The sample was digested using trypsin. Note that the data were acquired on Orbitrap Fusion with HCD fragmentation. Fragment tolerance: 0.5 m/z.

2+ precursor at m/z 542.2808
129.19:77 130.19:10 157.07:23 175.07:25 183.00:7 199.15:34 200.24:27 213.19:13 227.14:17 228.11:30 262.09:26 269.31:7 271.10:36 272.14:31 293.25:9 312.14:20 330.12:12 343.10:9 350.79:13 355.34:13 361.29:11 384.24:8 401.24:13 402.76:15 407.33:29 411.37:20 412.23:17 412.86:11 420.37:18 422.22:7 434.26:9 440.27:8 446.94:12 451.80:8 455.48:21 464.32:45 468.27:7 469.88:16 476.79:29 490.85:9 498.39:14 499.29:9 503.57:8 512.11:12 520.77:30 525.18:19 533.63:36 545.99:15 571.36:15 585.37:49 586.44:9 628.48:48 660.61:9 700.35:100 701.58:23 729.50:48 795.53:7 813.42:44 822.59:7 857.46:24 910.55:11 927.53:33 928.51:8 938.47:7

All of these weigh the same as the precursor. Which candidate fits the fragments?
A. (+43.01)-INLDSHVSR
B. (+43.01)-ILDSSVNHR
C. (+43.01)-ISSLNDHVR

A = (+43.01)-INLDSHVSR.

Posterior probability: 90%
Fragment matches: 129.19: a1; 157.07: b1; 175.07: y1; 262.09: y2; 271.10: b2; 293.25: y5++; 350.79: y6++; 361.29: y3; 384.24: b3; 407.33: y7++; 464.32: y8++; 498.39: y4; 533.63: precursor-H2O++; 585.37: y5; 586.44: y5 13C; 700.35: y6; 795.53: y7-H2O; 813.42: y7; 822.59: b7; 927.53: y8; 928.51: y8 13C